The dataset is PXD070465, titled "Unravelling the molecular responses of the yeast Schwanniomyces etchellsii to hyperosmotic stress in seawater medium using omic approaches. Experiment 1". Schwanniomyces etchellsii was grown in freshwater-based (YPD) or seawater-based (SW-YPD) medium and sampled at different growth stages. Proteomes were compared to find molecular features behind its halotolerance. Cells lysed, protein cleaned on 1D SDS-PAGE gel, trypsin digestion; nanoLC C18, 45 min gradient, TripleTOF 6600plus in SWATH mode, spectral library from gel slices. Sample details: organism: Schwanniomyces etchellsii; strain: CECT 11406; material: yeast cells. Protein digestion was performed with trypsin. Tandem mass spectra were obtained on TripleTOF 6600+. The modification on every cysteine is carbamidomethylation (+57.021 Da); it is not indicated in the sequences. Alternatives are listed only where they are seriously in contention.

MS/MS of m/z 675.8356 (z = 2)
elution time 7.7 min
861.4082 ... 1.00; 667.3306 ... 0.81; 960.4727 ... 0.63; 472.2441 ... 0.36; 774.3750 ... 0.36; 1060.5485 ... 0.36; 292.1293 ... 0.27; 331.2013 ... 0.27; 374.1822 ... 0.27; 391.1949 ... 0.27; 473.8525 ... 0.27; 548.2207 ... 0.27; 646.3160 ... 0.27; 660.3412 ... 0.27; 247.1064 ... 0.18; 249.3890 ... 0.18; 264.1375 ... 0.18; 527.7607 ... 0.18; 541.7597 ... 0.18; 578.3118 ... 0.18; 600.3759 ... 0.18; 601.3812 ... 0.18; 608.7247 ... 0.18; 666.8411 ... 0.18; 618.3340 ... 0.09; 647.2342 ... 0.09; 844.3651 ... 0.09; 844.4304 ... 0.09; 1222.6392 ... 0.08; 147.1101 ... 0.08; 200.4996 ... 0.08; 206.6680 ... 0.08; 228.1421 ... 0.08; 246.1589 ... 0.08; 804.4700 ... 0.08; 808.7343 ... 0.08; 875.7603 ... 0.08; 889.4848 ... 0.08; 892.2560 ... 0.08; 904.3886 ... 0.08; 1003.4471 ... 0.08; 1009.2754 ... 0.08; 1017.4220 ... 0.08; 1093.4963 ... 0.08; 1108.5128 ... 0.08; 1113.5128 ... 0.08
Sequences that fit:
#1 QYVVSGASNNPSK (confident)
PTMs: none; Monoisotopic mass: 1349.6575 Da; Precursor mass error: -0.7 ppm; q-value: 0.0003; Residues whose order the peaks leave open: Q1-Y2, G6-A7, S8-N10, P11-S12
Ions assigned: 861.4082 y9, 667.3306 precursor-17^2, 960.4727 y10, 774.3750 y8, 292.1293 b2, 331.2013 y3, 391.1949 b3, 646.3160 y6, 264.1375 a2, 666.8411 precursor-18^2, 147.1101 y1, 1003.4471 b10-17